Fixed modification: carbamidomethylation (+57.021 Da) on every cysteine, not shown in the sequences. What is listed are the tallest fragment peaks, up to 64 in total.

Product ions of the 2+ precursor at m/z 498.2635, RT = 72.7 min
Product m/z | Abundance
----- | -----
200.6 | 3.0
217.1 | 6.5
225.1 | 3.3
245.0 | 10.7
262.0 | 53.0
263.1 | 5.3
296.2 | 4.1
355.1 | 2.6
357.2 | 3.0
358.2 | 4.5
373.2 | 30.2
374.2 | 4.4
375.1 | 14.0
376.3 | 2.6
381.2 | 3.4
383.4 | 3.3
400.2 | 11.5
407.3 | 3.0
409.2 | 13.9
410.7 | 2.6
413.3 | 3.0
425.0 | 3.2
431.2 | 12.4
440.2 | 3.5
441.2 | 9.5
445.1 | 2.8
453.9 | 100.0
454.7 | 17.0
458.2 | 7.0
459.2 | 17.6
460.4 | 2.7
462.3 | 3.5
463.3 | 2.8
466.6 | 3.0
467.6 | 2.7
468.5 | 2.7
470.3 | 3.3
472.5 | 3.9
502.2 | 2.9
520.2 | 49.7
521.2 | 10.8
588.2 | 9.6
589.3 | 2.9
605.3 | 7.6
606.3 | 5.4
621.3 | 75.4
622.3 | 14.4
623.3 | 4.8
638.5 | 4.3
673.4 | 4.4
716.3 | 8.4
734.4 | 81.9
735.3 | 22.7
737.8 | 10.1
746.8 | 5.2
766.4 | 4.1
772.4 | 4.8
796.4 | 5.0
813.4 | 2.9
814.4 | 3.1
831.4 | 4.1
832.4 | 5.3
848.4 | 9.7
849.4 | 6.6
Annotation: 373.2 (y3 +PEK), 520.2 (y4 +F), 621.3 (y5 +T), 734.4 (y6 +L), 848.4 (y7 +N), 262.0 (b2 +FN), 375.1 (b3 +L), 849.4 (b7), 355.1 (y3-H2O), 502.2 (y4-H2O), 716.3 (y6-H2O), 245.0 (b2-NH3), 357.2 (b3-H2O), 358.2 (b3-NH3), 458.2 (b4-H2O), 459.2 (b4-NH3), 605.3 (b5-H2O), 832.4 (b7-NH3), 374.2 (y3 iso1), 376.3 (b3 iso1), 521.2 (y4 iso1), 622.3 (y5 iso1), 735.3 (y6 iso1)
Best match: FNLTFPEK
Probability correct: 99%
Alternative assignments: nothing close
Precursor error: +0.1 ppm | Bond coverage: 6 of 7 | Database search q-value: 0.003 | Taxon: Mesomycoplasma hyopneumoniae | Residues whose order the peaks leave open: P6-E7

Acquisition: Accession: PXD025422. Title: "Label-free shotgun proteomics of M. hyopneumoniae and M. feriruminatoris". The study's record names Mesomycoplasma hyopneumoniae 232 and Mycoplasma feriruminatoris. The sample: strain: 232; material: cells; medium: Hayflick medium without glucose with 0.5% sodium pyruvate; time: 48 h growth. The peptides come from proteins digested with trypsin. Data were collected with CID fragmentation on LTQ Orbitrap Velos. Fragments were measured at unit resolution, so match them within 0.5 m/z.